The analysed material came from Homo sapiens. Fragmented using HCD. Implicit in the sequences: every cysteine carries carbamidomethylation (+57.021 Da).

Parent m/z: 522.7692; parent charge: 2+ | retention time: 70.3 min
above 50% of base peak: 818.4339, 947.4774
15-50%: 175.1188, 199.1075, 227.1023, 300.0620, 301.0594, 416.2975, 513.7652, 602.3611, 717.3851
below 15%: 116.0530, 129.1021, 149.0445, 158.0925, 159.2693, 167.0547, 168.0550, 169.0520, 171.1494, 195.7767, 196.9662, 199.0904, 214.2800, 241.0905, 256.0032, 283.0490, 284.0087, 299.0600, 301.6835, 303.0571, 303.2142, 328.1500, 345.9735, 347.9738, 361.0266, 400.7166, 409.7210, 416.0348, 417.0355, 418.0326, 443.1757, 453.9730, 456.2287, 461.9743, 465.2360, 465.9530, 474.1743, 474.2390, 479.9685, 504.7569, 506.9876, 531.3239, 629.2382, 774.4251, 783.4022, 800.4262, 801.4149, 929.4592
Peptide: PETDADLKR
Chance of being right: 0.99
Mass error: -0.9 ppm; Intensity explained: 77%; Residues whose order the peaks leave open: none
Identified fragments:
ion	m/z
y1	175.1188
y2	303.2142
y3	416.2975
y4	531.3239
y5	602.3611
y5++	301.6835
y6	717.3851
y7	818.4339
y7++	409.7210
y8	947.4774
y8++	474.2390
b2	227.1023
b3	328.1500
b4	443.1757
b6	629.2382
y1-NH3	158.0925
y7-H2O	800.4262
y7-NH3	801.4149
y7-H2O++	400.7166
y8-H2O	929.4592
y8-H2O++	465.2360
a2	199.1075
prec-H2O++	513.7652